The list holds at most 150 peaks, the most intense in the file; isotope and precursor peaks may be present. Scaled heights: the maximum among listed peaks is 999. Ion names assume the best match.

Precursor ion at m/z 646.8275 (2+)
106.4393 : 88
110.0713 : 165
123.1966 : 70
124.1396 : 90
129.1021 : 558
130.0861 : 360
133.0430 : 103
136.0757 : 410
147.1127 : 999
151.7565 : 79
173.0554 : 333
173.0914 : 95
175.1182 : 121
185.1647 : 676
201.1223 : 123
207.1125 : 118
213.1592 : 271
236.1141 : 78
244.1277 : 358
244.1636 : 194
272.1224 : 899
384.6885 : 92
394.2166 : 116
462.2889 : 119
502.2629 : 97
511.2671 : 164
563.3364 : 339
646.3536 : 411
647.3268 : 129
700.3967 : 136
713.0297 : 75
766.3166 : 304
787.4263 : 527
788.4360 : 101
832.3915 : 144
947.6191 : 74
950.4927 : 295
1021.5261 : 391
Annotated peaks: 147.1127: y1; 462.2889: y4; 563.3364: y5; 700.3967: y6; 787.4263: y7; 394.2166: y7++; 950.4927: y8; 1021.5261: y9; 511.2671: y9++; 173.0554: b2; 272.1224: b3; 129.1021: y1-H2O; 130.0861: y1-NH3; 502.2629: y9-H2O++; 244.1277: a3; 110.0713: H immonium; 136.0757: Y immonium; 788.4360: y7 isotope
Putative peptide: DGVAYSHTTTIK (0.99)
Monoisotopic mass: 1291.6408 Da
Intensity explained: 66%
Measured neutral mass: 1291.640 Da

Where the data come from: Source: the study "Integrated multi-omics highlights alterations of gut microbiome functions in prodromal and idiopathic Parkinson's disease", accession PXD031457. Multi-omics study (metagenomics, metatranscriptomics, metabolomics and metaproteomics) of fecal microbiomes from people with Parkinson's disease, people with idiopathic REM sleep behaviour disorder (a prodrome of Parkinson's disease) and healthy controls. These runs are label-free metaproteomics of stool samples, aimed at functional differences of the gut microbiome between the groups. Digestion protease: trypsin. Instrument = Q Exactive HF.